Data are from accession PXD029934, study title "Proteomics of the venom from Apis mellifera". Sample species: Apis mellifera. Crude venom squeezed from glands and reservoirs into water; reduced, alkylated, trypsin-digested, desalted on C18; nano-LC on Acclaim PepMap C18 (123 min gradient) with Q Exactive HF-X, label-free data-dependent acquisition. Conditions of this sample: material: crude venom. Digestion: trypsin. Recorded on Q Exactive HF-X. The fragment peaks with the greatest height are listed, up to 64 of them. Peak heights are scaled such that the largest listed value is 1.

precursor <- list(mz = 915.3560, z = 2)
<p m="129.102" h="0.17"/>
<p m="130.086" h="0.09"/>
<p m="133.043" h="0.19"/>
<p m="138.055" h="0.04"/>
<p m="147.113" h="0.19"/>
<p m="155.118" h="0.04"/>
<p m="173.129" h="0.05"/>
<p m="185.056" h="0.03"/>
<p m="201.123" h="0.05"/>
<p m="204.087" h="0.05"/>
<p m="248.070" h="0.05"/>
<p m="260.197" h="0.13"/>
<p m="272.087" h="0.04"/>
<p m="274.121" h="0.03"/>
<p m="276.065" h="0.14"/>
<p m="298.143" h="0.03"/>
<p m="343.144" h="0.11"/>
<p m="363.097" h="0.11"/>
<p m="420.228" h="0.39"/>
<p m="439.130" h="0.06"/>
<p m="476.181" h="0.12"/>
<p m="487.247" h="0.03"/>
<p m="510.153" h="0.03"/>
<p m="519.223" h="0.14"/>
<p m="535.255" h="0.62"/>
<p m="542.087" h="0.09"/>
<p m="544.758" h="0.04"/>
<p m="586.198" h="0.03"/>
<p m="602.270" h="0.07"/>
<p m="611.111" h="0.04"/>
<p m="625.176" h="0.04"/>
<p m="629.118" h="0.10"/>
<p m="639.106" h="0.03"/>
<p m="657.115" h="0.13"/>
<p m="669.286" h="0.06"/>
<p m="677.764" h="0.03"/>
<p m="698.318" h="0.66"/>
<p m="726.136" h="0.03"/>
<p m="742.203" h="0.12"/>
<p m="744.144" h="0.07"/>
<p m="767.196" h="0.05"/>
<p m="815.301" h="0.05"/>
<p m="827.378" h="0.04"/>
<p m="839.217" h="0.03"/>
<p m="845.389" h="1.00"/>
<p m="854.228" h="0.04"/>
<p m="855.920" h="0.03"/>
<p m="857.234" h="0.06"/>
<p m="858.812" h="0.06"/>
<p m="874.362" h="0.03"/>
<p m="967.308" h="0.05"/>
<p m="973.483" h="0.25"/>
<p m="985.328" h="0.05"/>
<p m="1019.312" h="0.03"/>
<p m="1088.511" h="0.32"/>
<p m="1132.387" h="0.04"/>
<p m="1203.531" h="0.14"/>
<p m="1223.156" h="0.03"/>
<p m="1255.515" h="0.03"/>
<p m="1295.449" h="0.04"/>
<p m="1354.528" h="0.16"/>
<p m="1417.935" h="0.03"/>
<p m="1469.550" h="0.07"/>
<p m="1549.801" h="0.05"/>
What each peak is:
m/z 147.113: y1 +K
m/z 260.197: y2 +L
m/z 420.228: y3 +C[Carbamidomethyl]
m/z 535.255: y4 +D
m/z 698.318: y5 +Y
m/z 845.389: y6 +F
m/z 973.483: y7 +K
m/z 487.247: y7(2+)
m/z 1088.511: y8 +D
m/z 544.758: y8(2+)
m/z 1203.531: y9 +D
m/z 602.270: y9(2+)
m/z 1354.528: y10 +C[Trioxidation]
m/z 677.764: y10(2+)
m/z 1469.550: y11 +D
m/z 815.301: y12(2+) +C[Carbamidomethyl]
m/z 858.812: y13(2+) +S
m/z 201.123: b2 +LS
m/z 476.181: b4 +C[Carbamidomethyl]D
m/z 742.203: b6 +C[Trioxidation]D
m/z 857.234: b7 +D
m/z 985.328: b8 +K
m/z 1132.387: b9 +F
m/z 1295.449: b10 +Y
m/z 129.102: y1-18
m/z 130.086: y1-17
m/z 827.378: y6-18
m/z 343.144: b3-18
m/z 839.217: b7-18
m/z 967.308: b8-18
m/z 173.129: a2
m/z 248.070: internal SC[Carbamidomethyl]
m/z 274.121: internal C[Carbamidomethyl]L
m/z 276.065: internal C[Carbamidomethyl]D
m/z 363.097: internal SC[Carbamidomethyl]D
m/z 439.130: internal YDC[Carbamidomethyl]
m/z 510.153: internal C[Trioxidation]DDK
m/z 542.087: internal C[Carbamidomethyl]DC[Trioxidation]D
m/z 586.198: internal FYDC[Carbamidomethyl]
m/z 133.043: C(cam) immonium
Suggested sequence: LSC[Carbamidomethyl]DC[Trioxidation]DDKFYDC[Carbamidomethyl]LK (90%)
Mods: carbamidomethylation on C3, trioxidation on C5 and carbamidomethylation on C12 | Monoisotopic mass: 1828.6954 Da | Intensity explained: 83% | Bond coverage: 13 of 13 | Order not fixed by the main ion series: none